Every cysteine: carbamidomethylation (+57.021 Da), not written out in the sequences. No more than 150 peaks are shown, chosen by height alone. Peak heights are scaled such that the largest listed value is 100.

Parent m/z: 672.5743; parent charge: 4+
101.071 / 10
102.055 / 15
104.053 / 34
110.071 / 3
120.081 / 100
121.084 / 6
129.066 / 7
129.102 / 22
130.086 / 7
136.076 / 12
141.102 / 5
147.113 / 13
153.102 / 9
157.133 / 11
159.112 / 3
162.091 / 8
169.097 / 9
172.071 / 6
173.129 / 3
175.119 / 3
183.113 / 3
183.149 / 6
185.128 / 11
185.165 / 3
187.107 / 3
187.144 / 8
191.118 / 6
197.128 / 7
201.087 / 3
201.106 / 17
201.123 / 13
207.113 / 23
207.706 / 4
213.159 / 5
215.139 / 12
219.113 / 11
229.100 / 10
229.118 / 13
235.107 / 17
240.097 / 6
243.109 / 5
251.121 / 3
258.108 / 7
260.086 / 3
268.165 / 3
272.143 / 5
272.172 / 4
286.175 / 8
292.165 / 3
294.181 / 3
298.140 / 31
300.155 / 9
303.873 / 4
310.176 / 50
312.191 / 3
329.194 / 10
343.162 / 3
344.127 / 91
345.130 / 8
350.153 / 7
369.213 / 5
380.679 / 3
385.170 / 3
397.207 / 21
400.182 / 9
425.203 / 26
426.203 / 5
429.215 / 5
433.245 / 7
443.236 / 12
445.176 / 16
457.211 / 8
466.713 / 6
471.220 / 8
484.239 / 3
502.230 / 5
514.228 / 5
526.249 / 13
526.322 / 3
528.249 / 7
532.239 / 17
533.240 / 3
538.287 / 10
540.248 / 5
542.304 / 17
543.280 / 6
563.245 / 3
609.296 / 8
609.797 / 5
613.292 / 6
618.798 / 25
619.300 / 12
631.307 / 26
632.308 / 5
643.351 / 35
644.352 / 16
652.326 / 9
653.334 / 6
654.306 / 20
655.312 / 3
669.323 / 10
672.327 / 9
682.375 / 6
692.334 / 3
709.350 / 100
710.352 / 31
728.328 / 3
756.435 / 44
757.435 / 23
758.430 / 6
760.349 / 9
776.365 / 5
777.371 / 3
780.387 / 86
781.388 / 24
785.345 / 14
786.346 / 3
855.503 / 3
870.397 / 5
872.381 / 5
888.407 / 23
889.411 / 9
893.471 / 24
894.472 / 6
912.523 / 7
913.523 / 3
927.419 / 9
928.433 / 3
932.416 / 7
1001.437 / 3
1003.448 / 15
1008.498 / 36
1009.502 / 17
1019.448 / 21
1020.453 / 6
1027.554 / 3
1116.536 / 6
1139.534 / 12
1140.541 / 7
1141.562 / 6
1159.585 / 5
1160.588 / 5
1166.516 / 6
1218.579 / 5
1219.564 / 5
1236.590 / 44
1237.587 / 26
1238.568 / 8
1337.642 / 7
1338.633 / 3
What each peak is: 101.071: Q immonium, 102.055: E immonium, 104.053: M immonium, 120.081: F immonium, 121.084: F immonium 13C, 129.066: int(AG), 129.102: y1-H2O, 130.086: y1-NH3, 136.076: Y immonium, 141.102: int(PA-CO), 147.113: y1, 157.133: int(AL-CO), 169.097: int(PA), 172.071: int(GN), 185.128: int(AL), 187.144: int(LT-CO), 191.118: int(FA-CO), 197.128: int(LT-H2O), 201.087: int(AE), 201.106: int(PM-CO), 201.123: int(EV-CO), 207.113: a2, 215.139: int(LT), 219.113: int(FA), 229.100: int(PM), 229.118: int(EV), 235.107: b2, 240.097: int(EQ-H2O), 243.109: int(AGN), 258.108: int(EQ), 268.165: int(ALT-H2O), 286.175: int(ALT), 292.165: y2-H2O, 294.181: int(LTP-H2O), 298.140: int(PAE), 300.155: int(AEV), 310.176: y2, 312.191: int(LTP), 343.162: int(NID), 344.127: int(PMD), 345.130: int(PMD) 13C, 350.153: int(MFA), 385.170: int(SPAE), 397.207: int(PAEV), 400.182: int(GNID), 425.203: y3, 426.203: y3 13C, 433.245: int(FALT), 445.176: int(TPMD), 457.211: int(PMDL), 514.228: b5-H2O, 526.249: int(PAEVE), 528.249: int(PMDLA), 532.239: b5, 533.240: b5 13C, 538.287: y4, 613.292: b6-H2O, 618.798: y11²⁺, 619.300: y11²⁺ 13C, 631.307: b6, 632.308: b6 13C, 652.326: y5, 653.334: y5 13C, 654.306: int(PAEVEQ), 655.312: int(PAEVEQ) 13C, 669.323: y12²⁺, 709.350: y6, 710.352: y6 13C, 760.349: b7, 780.387: y7, 781.388: y7 13C, 870.397: b8-H2O, 888.407: b8, 889.411: b8 13C, 893.471: y8, 894.472: y8 13C, 1001.437: b9-H2O, 1008.498: y9, 1009.502: y9 13C, 1019.448: b9, 1020.453: b9 13C, 1139.534: y10, 1140.541: y10 13C, 1166.516: b10, 1218.579: y11-H2O, 1236.590: y11, 1237.587: y11 13C, 1337.642: y12
Peptide call: FSPAEVEQMFALTPMDLAGNIDYK 99%
Calculated mass: 2686.2659 Da
Precursor mass error: +0.8 ppm
Matched intensity: 77%
From protein: Myosin regulatory light chain 2, atrial isoform (MYL7, Q01449)
Organism: Homo sapiens
Observed mass: 2686.268 Da
Residues the ladder does not order: F1-S2, P3-E5, A11-L12

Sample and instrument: Source species: Homo sapiens. Recorded for this sample: material: right atrium biopsy; clinical group: mitral valve regurgitation; fraction: 5. Peptides were produced with trypsin as the protease. Peptides were fragmented with HCD and the spectra were recorded on Q Exactive.